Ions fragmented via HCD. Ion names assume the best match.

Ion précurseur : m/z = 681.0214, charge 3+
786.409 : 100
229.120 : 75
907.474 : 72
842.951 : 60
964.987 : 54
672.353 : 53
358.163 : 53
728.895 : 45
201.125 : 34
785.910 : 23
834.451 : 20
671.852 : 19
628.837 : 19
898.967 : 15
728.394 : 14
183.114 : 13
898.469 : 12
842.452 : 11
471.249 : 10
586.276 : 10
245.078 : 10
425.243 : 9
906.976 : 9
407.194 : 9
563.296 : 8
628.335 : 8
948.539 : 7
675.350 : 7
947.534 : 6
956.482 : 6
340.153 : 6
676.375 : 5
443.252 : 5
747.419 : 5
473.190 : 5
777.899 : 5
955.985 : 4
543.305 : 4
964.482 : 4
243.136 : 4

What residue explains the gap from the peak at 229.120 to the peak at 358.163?
The difference is 129.043, which corresponds to glutamate (E), residue mass 129.043.

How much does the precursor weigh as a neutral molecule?
Neutral mass: 2040.042 Da; formula: (m/z − 1.00728) × 3.

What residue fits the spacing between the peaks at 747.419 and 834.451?
Gap of 87.032 observed, consistent with residue mass 87.032 for serine (S).

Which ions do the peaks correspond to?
{"a2": 201.125, "b2": 229.120, "internal EL": 243.136, "internal DE": 245.078, "b3-H2O": 340.153, "b3": 358.163, "y4": 407.194, "a4": 443.252, "b4": 471.249, "internal DELD": 473.190, "y5": 563.296, "b5": 586.276, "y12++": 628.335, "y13++": 671.852, "precursor-NH3+++": 675.350, "y6": 676.375, "y14++": 728.394, "y7": 747.419, "y15++": 785.910, "y8": 834.451, "y16++": 842.452, "y17++": 906.976, "y9": 947.534, "y9 isotope": 948.539, "y18++": 964.482}

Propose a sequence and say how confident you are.
LDELDLSGNHLSAIRPGSF
Estimated confidence: high, 99%
Other contenders: none found

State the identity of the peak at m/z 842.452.
Ion y16++ is the peak at m/z 842.452: the last 16 residues (LDLSGNHLSAIRPGSF), charge 2+.